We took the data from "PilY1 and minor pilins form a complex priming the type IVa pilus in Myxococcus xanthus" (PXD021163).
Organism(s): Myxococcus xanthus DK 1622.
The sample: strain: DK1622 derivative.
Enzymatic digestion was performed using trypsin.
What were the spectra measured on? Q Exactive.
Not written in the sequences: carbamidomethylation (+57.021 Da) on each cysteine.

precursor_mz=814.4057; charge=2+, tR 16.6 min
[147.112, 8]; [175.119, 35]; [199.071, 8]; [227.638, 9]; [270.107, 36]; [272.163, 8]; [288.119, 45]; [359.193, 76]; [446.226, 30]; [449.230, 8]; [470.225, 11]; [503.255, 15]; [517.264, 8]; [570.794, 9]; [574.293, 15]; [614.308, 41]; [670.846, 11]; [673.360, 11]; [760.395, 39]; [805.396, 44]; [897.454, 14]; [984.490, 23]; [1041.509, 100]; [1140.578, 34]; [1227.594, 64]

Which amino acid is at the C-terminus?
That is arginine (R).

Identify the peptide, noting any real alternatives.
ESALSVGSHSVAAQER 99%

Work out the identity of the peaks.
y1+ 175.119, b2-H2O+ 199.071, b3-H2O+ 270.107, int SAL 272.163, b3+ 288.119, int SALS 359.193, y8++ 449.230, b5-H2O+ 470.225, y4+ 503.255, y11++ 570.794, y5+ 574.293, y12++ 614.308, y13++ 670.846, y6+ 673.360, y7+ 760.395, precursor-H2O++ 805.396, y8+ 897.454, y9+ 984.490, y10+ 1041.509, y11+ 1140.578, y12+ 1227.594

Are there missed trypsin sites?
The peptide contains none.

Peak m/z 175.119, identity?
The peak at m/z 175.119 is y1+: the last residue (R), charge 1+.

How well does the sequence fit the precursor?
Theoretical m/z = 814.4054, thus error = +0.4 ppm.

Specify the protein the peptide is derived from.
Hemagglutinin (MXAN_0411, Q1DF91), residues 715 to 730.